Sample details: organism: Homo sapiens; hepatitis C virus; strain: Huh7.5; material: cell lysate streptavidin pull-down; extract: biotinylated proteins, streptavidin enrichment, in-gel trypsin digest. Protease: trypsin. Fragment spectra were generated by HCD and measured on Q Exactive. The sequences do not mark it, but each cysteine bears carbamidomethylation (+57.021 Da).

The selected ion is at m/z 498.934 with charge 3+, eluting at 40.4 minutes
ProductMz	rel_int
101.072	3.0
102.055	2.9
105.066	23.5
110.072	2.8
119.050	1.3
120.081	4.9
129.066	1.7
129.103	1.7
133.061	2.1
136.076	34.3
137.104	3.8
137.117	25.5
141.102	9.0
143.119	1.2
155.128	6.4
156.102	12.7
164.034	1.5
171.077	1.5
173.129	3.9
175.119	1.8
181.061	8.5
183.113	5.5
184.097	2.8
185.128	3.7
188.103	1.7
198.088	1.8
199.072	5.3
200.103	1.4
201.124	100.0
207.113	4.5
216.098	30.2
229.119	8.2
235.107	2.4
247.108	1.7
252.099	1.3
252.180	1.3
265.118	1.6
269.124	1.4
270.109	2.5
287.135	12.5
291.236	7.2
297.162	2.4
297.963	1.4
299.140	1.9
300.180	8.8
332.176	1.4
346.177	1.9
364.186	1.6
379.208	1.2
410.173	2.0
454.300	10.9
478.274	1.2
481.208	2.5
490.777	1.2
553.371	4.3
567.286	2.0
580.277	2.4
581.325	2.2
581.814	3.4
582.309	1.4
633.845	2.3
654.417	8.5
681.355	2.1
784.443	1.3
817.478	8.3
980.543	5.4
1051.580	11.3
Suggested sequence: DISQAYYTVYK(+8.01)K(+8.01)
Confidence in the match: 99%
Mods: a heavy SILAC label on K11 and a heavy SILAC label on K12; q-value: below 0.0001; Neutral mass: 1493.780 Da; Order not fixed by the main ion series: D1-I2, S3-Q4
Annotated peaks:
- 155.128: y1+
- 291.236: y2+
- 454.300: y3+
- 553.371: y4+
- 654.417: y5+
- 817.478: y6+
- 980.543: y7+
- 490.777: y7++
- 1051.580: y8+
- 633.845: y10++
- 229.119: b2+
- 137.117: y1-H2O+
- 581.325: y9-H2O++
- 581.814: y9-NH3++
- 201.124: a2+
- 188.103: int. SQ-CO
- 198.088: int. SQ-H2O
- 200.103: int. QA
- 207.113: int. AY-CO
- 216.098: int. SQ
- 235.107: int. AY
- 247.108: int. YT-H2O
- 265.118: int. YT
- 269.124: int. SQA-H2O
- 287.135: int. SQA
- 300.180: int. YK(+8.01)
- 346.177: int. YTV-H2O
- 364.186: int. YTV
- 101.072: immonium Q
- 136.076: immonium Y